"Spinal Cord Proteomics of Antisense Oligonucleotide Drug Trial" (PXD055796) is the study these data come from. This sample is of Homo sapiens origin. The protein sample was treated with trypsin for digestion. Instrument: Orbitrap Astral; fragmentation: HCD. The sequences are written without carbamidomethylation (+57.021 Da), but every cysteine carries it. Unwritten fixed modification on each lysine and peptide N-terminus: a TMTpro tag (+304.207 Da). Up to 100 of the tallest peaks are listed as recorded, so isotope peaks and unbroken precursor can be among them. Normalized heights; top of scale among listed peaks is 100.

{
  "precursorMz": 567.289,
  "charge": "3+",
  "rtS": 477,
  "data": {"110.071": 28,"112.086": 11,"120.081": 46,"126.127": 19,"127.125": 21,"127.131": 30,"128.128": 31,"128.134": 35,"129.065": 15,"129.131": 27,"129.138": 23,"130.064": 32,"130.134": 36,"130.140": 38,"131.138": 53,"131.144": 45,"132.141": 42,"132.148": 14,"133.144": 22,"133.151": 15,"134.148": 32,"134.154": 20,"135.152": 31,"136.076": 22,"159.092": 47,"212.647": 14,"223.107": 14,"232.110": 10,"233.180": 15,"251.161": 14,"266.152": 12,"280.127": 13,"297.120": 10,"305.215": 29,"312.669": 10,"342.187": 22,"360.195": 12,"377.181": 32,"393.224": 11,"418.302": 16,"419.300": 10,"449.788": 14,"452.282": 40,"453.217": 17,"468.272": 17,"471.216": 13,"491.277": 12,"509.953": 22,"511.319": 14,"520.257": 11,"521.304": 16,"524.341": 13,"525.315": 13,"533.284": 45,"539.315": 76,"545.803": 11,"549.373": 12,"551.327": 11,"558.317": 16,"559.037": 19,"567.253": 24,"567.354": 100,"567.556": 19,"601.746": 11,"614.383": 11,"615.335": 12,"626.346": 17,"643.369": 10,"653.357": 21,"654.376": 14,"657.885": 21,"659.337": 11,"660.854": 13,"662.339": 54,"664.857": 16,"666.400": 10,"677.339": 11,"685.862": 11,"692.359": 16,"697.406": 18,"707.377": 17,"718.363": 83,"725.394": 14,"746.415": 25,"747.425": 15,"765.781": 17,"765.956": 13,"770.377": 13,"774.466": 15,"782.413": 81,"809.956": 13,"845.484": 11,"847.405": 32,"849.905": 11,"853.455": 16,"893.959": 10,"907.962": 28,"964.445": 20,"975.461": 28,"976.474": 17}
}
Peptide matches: {"FSWGAEGQRPGFG": 0.99}
Modifications: only the fixed ones
Molecular formula: C72[13C]7H111N19[15N]2O21
Calculated monoisotopic mass: 1698.8439 Da
Explained intensity: 57%
Bonds covered: 10 of 12
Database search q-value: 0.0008
Source protein: Myelin basic protein (MBP, P02686)
Specificity: one end was not made by the enzyme
Order not shown by the fragments: G7-Q8, F12-G13
Ions assigned:
y2	223.107
y3	280.127
y4	377.181
y5	533.284
y7	718.363
y8	847.405
y10	975.461
b1	452.282
b2	539.315
b3	725.394
b4	782.413
b5	853.455
b9++	662.339
b2-H2O	521.304
b3-H2O	707.377
a2	511.319
a3	697.406
int. GA	129.065
int. GQR	342.187
imm. R-NH3	112.086
imm. F	120.081
imm. W	159.092
intact tag	305.215
tag reporter	126.127
tag reporter	127.125
tag reporter	127.131
tag reporter	128.128
tag reporter	128.134
tag reporter	129.131
tag reporter	129.138
tag reporter	130.134
tag reporter	130.140
tag reporter	131.138
tag reporter	131.144
tag reporter	132.141
tag reporter	132.148
tag reporter	133.144
tag reporter	133.151
tag reporter	134.148
tag reporter	134.154
tag reporter	135.152